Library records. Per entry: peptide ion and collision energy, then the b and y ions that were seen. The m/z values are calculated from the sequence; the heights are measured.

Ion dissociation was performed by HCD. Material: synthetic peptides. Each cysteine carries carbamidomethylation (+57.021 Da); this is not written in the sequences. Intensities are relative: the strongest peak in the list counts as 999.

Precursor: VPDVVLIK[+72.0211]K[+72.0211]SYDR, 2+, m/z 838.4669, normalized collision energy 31
175.119=710 y1
197.128=257 b2
290.146=152 y2
312.155=999 b3
411.224=770 b4
453.209=114 y3
510.292=128 b5
540.241=337 y4
623.376=60 b6
736.460=11 b7
740.357=331 y5
740.406=18 y11(2+)
788.933=20 y12(2+)
936.576=18 b8
940.473=447 y6
1053.557=571 y7
1136.693=38 b9
1166.642=539 y8
1265.710=262 y9
1364.778=6 y10
1479.805=192 y11
1576.858=6 y12

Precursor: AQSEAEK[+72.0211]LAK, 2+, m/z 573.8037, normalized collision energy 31
147.113=110 y1
200.103=999 b2
218.150=83 y2
287.135=37 b3
331.234=55 y3
416.178=15 b4
487.215=11 b5
531.350=41 y4
616.257=2 b6
660.393=21 y5
731.430=31 y6
860.472=9 y7
929.457=2 b8
947.504=46 y8
1000.495=1 b9

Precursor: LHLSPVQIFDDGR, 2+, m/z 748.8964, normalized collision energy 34
175.119=185 y1
232.140=280 y2
251.150=999 b2
347.167=156 y3
364.234=404 b3
451.266=87 b4
462.194=21 y4
609.263=59 y5
692.354=86 y12(2+)
722.347=67 y6
850.405=52 y7
949.474=36 y8
1046.526=599 y9
1133.559=654 y10
1246.643=665 y11

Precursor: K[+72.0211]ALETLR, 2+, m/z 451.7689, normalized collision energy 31
175.119=608 y1
272.160=538 b2
288.203=150 y2
351.711=3 y6(2+)
385.245=158 b3
389.251=206 y3
518.293=366 y4
631.377=999 y5
702.414=676 y6
728.419=8 b6